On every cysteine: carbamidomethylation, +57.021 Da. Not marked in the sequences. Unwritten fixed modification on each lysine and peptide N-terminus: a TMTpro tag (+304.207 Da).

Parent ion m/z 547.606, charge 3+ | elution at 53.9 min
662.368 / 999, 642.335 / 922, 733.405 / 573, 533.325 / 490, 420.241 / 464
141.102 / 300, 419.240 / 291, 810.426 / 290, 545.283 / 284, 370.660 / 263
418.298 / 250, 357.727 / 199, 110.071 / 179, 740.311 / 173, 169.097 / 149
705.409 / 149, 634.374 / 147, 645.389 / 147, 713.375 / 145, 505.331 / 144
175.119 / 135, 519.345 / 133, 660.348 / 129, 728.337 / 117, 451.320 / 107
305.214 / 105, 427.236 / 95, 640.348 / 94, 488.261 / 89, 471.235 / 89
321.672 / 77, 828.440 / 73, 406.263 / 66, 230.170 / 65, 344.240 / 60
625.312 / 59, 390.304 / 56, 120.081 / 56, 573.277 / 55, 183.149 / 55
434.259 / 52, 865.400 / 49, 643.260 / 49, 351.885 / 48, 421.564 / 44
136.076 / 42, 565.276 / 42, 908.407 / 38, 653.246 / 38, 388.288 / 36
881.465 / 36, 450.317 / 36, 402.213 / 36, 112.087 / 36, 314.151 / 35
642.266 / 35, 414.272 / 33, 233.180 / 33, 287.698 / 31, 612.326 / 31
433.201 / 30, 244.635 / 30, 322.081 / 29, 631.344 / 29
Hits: {"DLEAPAPGS[Phospho]PFR": 0.99}
Modifications: phosphorylation on S9
Molecular formula: C64[13C]7H111N16[15N]2O24P
Theoretical neutral mass: 1639.7932 Da
Explained intensity: 71%
Backbone bonds with an ion: 8 of 11
From protein: Kinesin-like protein KIF13B (KIF13B, Q9NQT8)
Protein positions: 1636-1647
Protein's organism: Homo sapiens
Measured neutral mass: 1639.796 Da
Cleavage: one end was not made by the enzyme
Order not shown by the fragments: P5-A6, G8-S9, P10-F11
Fragment ions:
662.368 / 999 = b3, 642.335 / 922 = y6-H3PO4, 733.405 / 573 = b4, 533.325 / 490 = b2, 420.241 / 464 = b1
141.102 / 300 = int AP-CO, 419.240 / 291 = y3, 810.426 / 290 = y8-H3PO4, 545.283 / 284 = y5-H3PO4, 370.660 / 263 = y6 2+
418.298 / 250 = ?, 357.727 / 199 = ?, 110.071 / 179 = ?, 740.311 / 173 = y6, 169.097 / 149 = int AP
705.409 / 149 = a4, 634.374 / 147 = a3, 645.389 / 147 = ?, 713.375 / 145 = y7-H3PO4, 505.331 / 144 = a2
175.119 / 135 = y1, 519.345 / 133 = ?, 660.348 / 129 = ?, 728.337 / 117 = ?, 451.320 / 107 = ?
305.214 / 105 = intact tag, 427.236 / 95 = ?, 640.348 / 94 = ?, 488.261 / 89 = y4-H3PO4, 471.235 / 89 = ?
321.672 / 77 = y6-H3PO4 2+, 828.440 / 73 = ?, 406.263 / 66 = ?, 230.170 / 65 = ?, 344.240 / 60 = ?
625.312 / 59 = ?, 390.304 / 56 = ?, 120.081 / 56 = F immonium, 573.277 / 55 = ?, 183.149 / 55 = ?
434.259 / 52 = ?, 865.400 / 49 = ?, 643.260 / 49 = y5, 351.885 / 48 = ?, 421.564 / 44 = ?
136.076 / 42 = ?, 565.276 / 42 = ?, 908.407 / 38 = y8, 653.246 / 38 = ?, 388.288 / 36 = ?
881.465 / 36 = y9-H3PO4, 450.317 / 36 = ?, 402.213 / 36 = y3-NH3, 112.087 / 36 = R-NH3 immonium, 314.151 / 35 = ?
642.266 / 35 = ?, 414.272 / 33 = ?, 233.180 / 33 = ?, 287.698 / 31 = ?, 612.326 / 31 = ?
433.201 / 30 = ?, 244.635 / 30 = y4-H3PO4 2+, 322.081 / 29 = int PGS[Phospho], 631.344 / 29 = ?

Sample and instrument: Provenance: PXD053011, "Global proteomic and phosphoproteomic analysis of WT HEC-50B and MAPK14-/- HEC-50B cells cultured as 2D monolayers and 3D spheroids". The biological source of the sample is Homo sapiens. Sample conditions: strain: HEC-50B; material: cells; time: 12 days culture; extract: phosphopeptides (Fe-NTA enrichment); mixed conditions: wild type and MAPK14 knockout, 2D monolayer and 3D spheroid; fraction: 2. The digesting enzyme was trypsin. The instrument was Orbitrap Exploris 480, and the fragmentation method was HCD.